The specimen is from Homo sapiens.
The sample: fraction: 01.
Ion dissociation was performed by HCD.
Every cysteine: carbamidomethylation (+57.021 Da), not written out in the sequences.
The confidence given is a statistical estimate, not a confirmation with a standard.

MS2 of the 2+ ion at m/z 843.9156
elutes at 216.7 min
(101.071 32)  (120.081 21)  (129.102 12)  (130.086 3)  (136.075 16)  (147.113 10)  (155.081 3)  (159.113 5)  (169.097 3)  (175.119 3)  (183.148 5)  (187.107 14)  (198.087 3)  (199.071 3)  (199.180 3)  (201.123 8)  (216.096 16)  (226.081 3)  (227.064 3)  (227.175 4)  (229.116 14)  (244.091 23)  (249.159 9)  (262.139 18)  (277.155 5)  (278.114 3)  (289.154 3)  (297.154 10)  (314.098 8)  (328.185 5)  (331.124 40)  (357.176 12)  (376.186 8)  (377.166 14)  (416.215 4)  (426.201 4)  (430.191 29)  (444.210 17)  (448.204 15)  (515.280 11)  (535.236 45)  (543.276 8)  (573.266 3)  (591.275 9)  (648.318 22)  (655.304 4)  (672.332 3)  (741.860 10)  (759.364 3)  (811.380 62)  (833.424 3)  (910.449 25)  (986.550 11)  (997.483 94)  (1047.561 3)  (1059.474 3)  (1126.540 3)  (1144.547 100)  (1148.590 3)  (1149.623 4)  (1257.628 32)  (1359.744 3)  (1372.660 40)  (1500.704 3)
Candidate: VSQDLFSVYLSADDK
Confidence in the match: 0.99
Runners-up: -
Elemental formula: C75H115N17O27; Backbone bonds with an ion: 13 of 14; Protein match: Pepsin A-5 (PGA5, P0DJD9); Species: Homo sapiens; Observed mass: 1685.817 Da; Order not shown by the fragments: V1-S2
Assignments:
  101.07 immonium Q
  120.08 immonium F
  129.10 y1-H2O
  130.09 y1-NH3
  136.08 immonium Y
  147.11 y1
  159.11 a2
  169.10 b2-H2O
  187.11 b2
  198.09 internal SQ-H2O
  201.12 internal LS
  216.10 internal SQ
  229.12 internal DL
  244.09 internal QD
  249.16 internal YL-CO
  262.14 y2
  277.16 internal YL
  297.15 b3-H2O
  331.12 internal SQD
  357.18 internal QDL
  376.19 internal DLF
  377.17 y3
  430.19 b4
  444.21 internal SQDL
  448.20 y4
  515.28 a5
  535.24 y5
  543.28 b5
  648.32 y6
  672.33 b6-H2O
  741.86 y13-H2O++
  759.36 b7-H2O
  811.38 y7
  910.45 y8
  997.48 y9
  1126.54 y10-H2O
  1144.55 y10
  1257.63 y11
  1372.66 y12